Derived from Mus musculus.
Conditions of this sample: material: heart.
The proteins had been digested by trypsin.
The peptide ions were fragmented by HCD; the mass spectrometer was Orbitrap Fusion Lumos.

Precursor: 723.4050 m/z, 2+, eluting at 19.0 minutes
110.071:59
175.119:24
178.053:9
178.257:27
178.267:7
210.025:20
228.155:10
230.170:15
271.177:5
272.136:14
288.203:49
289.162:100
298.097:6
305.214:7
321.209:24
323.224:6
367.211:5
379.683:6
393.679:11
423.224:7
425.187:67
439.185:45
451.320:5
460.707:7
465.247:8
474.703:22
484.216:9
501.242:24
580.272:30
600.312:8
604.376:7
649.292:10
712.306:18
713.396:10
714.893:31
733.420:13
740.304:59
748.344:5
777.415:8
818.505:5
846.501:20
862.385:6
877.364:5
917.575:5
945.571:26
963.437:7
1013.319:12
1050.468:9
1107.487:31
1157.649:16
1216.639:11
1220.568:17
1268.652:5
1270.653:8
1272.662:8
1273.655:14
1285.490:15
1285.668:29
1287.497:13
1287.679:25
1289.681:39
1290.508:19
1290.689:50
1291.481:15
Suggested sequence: NGK(+304.21)ELVPDNR
Probability correct: 99%
Also possible: none found
Formula: C55[13C]7H105N17[15N]2O20
Precursor mass error: -0.3 ppm
Share of listed intensity explained: 27%
Bonds covered: 6 of 9
Protein: Myosin-binding protein C, cardiac-type (Mybpc3, O70468)
Taxon: Mus musculus
Observed mass: 1444.795 Da
What each peak is: 175.119 y1, 272.136 y2-NH3, 289.162 y2, 305.214 tag ion, 484.216 y4-NH3, 501.242 y4, 600.312 y5, 604.376 b3, 713.396 y6, 714.893 prec-NH3++, 733.420 b4, 818.505 a5, 846.501 b5, 917.575 a6, 945.571 b6, 1157.649 b8